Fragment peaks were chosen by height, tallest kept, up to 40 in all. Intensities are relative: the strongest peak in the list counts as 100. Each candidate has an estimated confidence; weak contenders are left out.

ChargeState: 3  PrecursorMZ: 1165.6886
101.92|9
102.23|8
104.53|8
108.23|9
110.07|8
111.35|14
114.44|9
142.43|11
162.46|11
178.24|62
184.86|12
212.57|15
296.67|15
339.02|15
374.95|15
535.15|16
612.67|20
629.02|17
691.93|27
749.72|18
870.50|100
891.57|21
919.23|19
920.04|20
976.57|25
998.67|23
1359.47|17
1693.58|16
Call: [TMT6plex]-LAQK[TMT6plex]VPTADLEDVLPLAEEITTILSK[TMT6plex]
Match confidence: 60%
Runners-up: none
Precursor neutral mass: 3494.044 Da
Matched peaks: 891.57 is y6, 998.67 is b5, 691.93 is b9++, 870.50 is b12++, 920.04 is b13++, 976.57 is b14++

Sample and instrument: Organism of origin: Felis catus. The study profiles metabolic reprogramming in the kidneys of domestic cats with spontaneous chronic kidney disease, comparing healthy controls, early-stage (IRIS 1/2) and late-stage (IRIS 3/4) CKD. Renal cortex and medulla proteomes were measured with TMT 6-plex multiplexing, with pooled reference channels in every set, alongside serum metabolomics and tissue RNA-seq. The sample: material: kidney medulla. Proteolysis was carried out with trypsin. The peptides were measured on Orbitrap Fusion Lumos.